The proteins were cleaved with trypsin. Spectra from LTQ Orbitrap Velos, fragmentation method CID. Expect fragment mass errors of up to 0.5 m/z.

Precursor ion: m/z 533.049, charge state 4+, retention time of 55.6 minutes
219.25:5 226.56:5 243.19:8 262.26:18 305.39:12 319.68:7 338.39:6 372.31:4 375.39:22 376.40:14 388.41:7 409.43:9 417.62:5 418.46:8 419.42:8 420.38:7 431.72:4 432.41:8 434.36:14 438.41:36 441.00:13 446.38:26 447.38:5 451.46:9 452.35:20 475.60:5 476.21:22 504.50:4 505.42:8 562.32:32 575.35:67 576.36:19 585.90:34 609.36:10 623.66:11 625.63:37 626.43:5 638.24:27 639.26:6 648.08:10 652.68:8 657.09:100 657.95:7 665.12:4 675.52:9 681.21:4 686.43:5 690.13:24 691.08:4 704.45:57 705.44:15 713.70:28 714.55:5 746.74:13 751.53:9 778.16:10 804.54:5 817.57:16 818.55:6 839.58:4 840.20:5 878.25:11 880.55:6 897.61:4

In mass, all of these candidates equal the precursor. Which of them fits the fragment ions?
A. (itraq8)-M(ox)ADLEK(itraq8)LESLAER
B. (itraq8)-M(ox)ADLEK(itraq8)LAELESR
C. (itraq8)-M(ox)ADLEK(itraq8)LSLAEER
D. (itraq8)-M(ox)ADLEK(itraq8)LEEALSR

Option D. Matched b and y ions per candidate: 18 for A, 16 for B, 15 for C and 20 for D.

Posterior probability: 99%
Peaks accounted for:
262.26,y2+
375.39,y3+
409.43,y7++
441.00,b5++
446.38,y4+
447.38,y4+ M+1
452.35,b1+
505.42,b2-H2O+
575.35,y5+
576.36,y5+ M+1
625.63,y8++
648.08,b6-H2O++
657.09,b6++
686.43,y6-H2O+
690.13,y9++
704.45,y6+
705.44,y6+ M+1
713.70,b7++
746.74,y10++
751.53,b4+
778.16,b8++
817.57,y7+
818.55,y7+ M+1
839.58,y12++
878.25,b10++
880.55,b5+